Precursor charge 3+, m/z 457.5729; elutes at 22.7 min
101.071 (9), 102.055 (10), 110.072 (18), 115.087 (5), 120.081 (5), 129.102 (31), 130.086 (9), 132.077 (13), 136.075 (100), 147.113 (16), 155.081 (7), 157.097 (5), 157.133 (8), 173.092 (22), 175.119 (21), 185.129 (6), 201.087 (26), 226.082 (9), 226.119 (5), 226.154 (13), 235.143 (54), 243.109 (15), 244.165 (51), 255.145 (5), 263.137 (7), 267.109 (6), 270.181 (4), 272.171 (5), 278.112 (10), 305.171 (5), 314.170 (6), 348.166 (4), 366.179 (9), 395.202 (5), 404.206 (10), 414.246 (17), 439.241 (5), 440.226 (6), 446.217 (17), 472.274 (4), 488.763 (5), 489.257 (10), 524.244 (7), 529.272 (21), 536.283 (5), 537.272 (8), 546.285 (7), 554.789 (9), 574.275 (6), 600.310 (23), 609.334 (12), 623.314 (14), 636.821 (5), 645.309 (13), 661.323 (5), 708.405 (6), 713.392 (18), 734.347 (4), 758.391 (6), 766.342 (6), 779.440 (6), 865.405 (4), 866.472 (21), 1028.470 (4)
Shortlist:
* VYNQSAVHEVPK (near certain, 99%)
Monoisotopic mass: 1369.6990 Da
Mass error: -1.6 ppm
Backbone bonds with an ion: 9 of 11
Protein match: Alveolin domain containing intermediate filament IMC10 (TGGT1_230210, S7WBA5)
Neutral mass: 1369.697 Da
Order taken from the database: V1-Y2, N3-Q4
Peak identities:
y(1)+	147.11
y(2)+	244.17
y(4)+	472.27
y(5)+	609.33
y(5)++	305.17
y(6)+	708.41
y(7)+	779.44
y(8)+	866.47
y(10)++	554.79
b(2)+	263.14
b(9)+	1028.47
y(1)-H2O+	129.10
y(1)-NH3+	130.09
y(2)-H2O+	226.15
y(9)-H2O++	488.76
y(9)-NH3++	489.26
a(2)+	235.14
int(NQ)	243.11
int(HE)	267.11
int(YN)	278.11
int(VHE-H2O)	348.17
int(VHE)	366.18
int(SAVH)	395.20
Imm-Q	101.07
Imm-E	102.06
Imm-H	110.07
Imm-Y	136.08

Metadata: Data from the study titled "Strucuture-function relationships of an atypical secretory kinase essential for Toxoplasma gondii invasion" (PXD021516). In terms of species, the sample is from Toxoplasma gondii GT1. Peptides were produced with trypsin as the protease. Mass spectrometer: Q Exactive Plus.